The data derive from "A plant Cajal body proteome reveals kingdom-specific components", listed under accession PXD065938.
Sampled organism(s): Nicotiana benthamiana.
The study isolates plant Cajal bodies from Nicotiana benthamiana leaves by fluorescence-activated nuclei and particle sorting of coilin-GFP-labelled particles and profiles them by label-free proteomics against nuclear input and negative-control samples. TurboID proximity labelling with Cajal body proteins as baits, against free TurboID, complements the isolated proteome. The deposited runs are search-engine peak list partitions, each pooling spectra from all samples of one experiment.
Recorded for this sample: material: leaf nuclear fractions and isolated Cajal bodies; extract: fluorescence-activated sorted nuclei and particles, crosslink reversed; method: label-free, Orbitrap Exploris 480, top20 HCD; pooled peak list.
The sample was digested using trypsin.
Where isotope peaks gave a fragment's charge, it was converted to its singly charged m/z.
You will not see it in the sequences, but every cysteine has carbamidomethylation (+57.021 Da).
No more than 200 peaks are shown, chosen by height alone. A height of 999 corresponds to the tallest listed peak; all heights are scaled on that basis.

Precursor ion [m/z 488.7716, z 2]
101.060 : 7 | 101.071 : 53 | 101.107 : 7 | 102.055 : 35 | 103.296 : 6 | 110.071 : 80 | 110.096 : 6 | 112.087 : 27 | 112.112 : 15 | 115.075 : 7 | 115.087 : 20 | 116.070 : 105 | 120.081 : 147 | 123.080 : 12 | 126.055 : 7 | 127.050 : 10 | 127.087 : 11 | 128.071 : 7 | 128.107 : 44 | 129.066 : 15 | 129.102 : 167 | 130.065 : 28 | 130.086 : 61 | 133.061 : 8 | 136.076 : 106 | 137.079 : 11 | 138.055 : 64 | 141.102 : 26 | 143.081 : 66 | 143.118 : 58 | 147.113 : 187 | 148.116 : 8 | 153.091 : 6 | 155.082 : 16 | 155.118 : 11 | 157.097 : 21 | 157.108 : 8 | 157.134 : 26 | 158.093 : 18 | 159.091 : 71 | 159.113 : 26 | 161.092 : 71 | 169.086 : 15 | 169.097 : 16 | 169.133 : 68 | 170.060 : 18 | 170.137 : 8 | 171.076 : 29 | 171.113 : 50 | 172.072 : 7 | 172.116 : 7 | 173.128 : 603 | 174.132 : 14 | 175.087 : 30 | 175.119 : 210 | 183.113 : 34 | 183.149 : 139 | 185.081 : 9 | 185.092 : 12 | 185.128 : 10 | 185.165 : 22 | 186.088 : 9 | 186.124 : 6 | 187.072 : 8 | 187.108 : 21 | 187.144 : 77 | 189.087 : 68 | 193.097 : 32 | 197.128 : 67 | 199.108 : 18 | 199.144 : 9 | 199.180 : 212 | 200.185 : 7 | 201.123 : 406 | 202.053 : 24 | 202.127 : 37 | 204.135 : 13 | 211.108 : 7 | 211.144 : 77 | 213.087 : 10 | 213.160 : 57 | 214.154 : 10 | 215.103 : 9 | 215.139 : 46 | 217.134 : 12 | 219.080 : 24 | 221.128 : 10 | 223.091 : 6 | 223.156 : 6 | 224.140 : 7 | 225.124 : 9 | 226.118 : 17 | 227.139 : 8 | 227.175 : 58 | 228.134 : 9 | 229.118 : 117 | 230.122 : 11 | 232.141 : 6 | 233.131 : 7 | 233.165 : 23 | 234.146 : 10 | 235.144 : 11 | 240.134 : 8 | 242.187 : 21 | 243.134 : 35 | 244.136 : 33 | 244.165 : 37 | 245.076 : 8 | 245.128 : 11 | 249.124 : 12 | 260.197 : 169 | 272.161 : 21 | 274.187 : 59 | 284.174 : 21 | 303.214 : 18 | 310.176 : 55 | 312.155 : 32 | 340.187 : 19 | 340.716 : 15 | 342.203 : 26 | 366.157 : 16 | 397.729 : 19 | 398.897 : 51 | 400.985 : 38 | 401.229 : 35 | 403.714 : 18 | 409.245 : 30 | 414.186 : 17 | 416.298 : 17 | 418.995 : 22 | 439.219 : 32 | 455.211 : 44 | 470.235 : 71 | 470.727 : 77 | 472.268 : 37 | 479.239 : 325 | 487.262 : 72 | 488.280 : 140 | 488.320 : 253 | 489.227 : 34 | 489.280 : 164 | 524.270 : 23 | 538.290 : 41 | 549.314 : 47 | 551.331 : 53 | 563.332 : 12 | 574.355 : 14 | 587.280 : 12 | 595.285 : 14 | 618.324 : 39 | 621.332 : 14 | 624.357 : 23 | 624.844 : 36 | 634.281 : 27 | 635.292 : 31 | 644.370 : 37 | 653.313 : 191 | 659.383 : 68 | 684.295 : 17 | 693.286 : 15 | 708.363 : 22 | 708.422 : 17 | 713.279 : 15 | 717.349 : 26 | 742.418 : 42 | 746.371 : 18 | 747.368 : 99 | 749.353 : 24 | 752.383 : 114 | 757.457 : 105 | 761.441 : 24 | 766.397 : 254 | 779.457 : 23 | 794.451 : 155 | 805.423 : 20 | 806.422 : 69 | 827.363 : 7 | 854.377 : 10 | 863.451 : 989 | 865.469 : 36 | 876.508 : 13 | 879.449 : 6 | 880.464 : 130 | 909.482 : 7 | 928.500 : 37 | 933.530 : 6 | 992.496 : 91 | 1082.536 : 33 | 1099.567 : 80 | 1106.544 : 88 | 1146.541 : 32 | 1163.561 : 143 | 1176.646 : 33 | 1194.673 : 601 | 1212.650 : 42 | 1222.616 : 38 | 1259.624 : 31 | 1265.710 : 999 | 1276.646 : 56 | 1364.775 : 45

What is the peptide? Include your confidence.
{"LPLDDYLK": "98%"}

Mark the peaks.
y7 863.451
y6 766.397
y5 653.313
y1 147.113
y2 260.197
y1-H2O 129.102
a2 183.149
Y immonium 136.076
b2 211.144
y1-NH3 130.086
y4 538.290
b6 717.349
y2-H2O 242.187
Y immonium+i 137.079
y1+i 148.116
K immonium 101.107